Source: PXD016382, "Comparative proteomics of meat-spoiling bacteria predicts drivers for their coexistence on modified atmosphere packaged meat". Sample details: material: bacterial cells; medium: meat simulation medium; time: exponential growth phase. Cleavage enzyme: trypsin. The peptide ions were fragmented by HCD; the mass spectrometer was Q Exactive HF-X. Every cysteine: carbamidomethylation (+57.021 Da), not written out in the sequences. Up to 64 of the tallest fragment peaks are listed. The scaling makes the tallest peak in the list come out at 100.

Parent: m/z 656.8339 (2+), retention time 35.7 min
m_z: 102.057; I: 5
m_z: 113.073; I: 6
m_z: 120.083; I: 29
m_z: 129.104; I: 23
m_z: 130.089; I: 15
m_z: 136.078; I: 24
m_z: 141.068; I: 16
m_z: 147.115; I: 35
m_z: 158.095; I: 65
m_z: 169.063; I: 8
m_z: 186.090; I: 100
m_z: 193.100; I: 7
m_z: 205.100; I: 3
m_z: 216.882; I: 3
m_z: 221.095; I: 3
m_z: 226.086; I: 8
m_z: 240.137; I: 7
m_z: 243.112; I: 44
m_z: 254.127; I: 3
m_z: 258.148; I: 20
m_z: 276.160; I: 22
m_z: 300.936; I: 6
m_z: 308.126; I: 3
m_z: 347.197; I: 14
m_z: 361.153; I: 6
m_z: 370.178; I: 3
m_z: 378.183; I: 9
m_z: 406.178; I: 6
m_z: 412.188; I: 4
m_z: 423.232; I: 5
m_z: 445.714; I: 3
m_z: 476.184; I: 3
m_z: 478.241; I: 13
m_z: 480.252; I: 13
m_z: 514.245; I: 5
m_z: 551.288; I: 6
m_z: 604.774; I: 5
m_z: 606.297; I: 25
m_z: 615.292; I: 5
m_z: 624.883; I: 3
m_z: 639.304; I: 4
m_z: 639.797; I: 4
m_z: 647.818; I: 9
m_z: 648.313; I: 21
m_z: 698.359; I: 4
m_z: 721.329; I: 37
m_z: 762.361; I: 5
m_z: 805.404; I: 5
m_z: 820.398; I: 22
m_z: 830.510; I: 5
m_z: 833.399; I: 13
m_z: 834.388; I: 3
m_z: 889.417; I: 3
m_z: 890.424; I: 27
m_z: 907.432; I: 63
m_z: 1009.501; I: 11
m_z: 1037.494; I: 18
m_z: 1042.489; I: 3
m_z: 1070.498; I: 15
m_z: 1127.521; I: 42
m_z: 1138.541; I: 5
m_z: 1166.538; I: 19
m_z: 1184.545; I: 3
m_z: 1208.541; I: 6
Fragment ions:
- 102.057: Imm-E
- 120.083: Imm-F
- 129.104: y1-H2O
- 130.089: y1-NH3
- 147.115: y1
- 254.127: b2-NH3
- 258.148: y2-H2O
- 276.160: y2
- 423.232: y3
- 445.714: b8 2+
- 480.252: y4
- 514.245: b4
- 551.288: y5
- 615.292: b5
- 647.818: prec-H2O 2+
- 648.313: prec-NH3 2+
- 698.359: y6
- 762.361: b6
- 805.404: a7
- 833.399: b7
- 890.424: b8
- 1009.501: a9
- 1037.494: b9
- 1042.489: y9
- 1138.541: a10
- 1166.538: b10
Match: NRNETFAGFEK
Confidence: 90%
Mods: none
Molecular formula: C57H85N17O19
Cleavages seen: 8 of 10
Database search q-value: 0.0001
Protein match: Ribonucleoside-diphosphate reductase (CNY62_10775, A0A1D2L5W9)
Residues the ladder does not order: N1-R2, N3-E4
Further peaks fit a co-eluting peptide: NAGYSVDGAMAEK/2 at m/z 656.80, with b2 186.090, b3 243.112, y3 347.197, b4 406.178, y4 478.241, y6 606.297, y7 721.329, y8 820.398, y9 907.432, y10 1070.498, y11 1127.521